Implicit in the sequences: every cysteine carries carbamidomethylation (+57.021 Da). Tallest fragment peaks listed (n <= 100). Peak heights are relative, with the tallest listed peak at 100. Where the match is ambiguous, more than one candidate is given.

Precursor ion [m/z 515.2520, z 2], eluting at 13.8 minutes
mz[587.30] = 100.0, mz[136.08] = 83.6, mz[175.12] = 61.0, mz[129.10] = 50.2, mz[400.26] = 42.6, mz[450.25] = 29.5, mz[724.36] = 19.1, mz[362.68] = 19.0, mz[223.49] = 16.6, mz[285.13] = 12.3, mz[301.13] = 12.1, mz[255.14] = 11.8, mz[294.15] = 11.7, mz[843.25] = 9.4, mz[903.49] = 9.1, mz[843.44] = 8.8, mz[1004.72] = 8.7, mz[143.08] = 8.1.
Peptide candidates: {"AAYHHFQR": "confident, 99%"}
Elemental formula: C47H64N16O11; Theoretical neutral mass: 1028.4940 Da; Precursor mass error: -4.5 ppm; Explained intensity: 67%; Bond coverage: 5 of 7; Protein: Histone deacetylase complex subunit SAP130 (Sap130, Q8BIH0); Location: 918-925; Protein's organism: Mus musculus; Observed mass: 1028.489 Da; Residues the ladder does not order: F6-Q7
Peaks accounted for:
mz,ion
136.08,imm Y
143.08,b2
175.12,y1
285.13,internal-HF
294.15,y4++
362.68,y5++
450.25,y3
587.30,y4
724.36,y5

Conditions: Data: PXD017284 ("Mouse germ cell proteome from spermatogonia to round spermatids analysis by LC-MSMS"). In terms of species, the sample is from Mus musculus. Sample conditions: material: male germ cells; fraction: fraction 3. Digested with trypsin. Measured on Q Exactive HF (HCD).